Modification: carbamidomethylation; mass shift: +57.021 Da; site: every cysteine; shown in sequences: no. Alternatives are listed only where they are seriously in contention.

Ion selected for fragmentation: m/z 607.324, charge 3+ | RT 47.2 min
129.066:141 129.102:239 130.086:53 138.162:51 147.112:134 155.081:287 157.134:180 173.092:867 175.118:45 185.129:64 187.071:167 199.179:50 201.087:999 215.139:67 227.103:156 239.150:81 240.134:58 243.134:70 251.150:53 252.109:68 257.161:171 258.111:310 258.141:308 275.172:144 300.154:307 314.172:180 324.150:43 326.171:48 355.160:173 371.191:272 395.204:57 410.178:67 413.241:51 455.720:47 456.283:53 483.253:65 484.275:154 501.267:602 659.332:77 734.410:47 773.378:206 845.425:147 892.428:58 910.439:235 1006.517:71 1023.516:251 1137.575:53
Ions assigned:
m/z 147.112: y1
m/z 275.172: y2
m/z 501.267: y4
m/z 659.332: y6
m/z 773.378: y7
m/z 910.439: y8
m/z 455.720: y8^2
m/z 1023.516: y9
m/z 201.087: b2
m/z 314.172: b3
m/z 129.102: y1-H2O
m/z 130.086: y1-NH3
m/z 257.161: y2-H2O
m/z 258.141: y2-NH3
m/z 483.253: y4-H2O
m/z 892.428: y8-H2O
m/z 173.092: a2
m/z 129.066: int(AG)
m/z 157.134: int(IA-CO)
m/z 185.129: int(IA)
m/z 187.071: int(GE)
m/z 215.139: int(EI-CO)
m/z 227.103: int(PE)
m/z 243.134: int(EI)
m/z 251.150: int(LH)
m/z 252.109: int(HN)
m/z 300.154: int(GEL)
m/z 355.160: int(PEQ)
m/z 371.191: int(EIAG)
m/z 410.178: int(HNGT)
m/z 413.241: int(GELI)
Candidates:
1) AEIAGELILHNGTPEQK 99%
Formula: C79H130N22O27
Calculated monoisotopic mass: 1818.9476 Da
Share of listed intensity explained: 81%
Backbone bonds with an ion: 9 of 16
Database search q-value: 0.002
Neutral mass: 1818.950 Da
Residues whose order the peaks leave open: A1-E2, A4-I8, G12-T13, P14-E15

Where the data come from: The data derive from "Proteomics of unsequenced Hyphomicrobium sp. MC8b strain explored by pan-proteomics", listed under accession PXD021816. Sample: Hyphomicrobium sp. MC8b. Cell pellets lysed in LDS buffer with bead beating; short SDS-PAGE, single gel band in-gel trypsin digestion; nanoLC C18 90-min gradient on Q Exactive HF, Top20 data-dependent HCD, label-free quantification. The sample: strain: MC8b; material: cells; medium: mineral minimal medium; time: exponential phase; genome: PRJEB40967. The protease used was trypsin. Spectra from Q Exactive HF.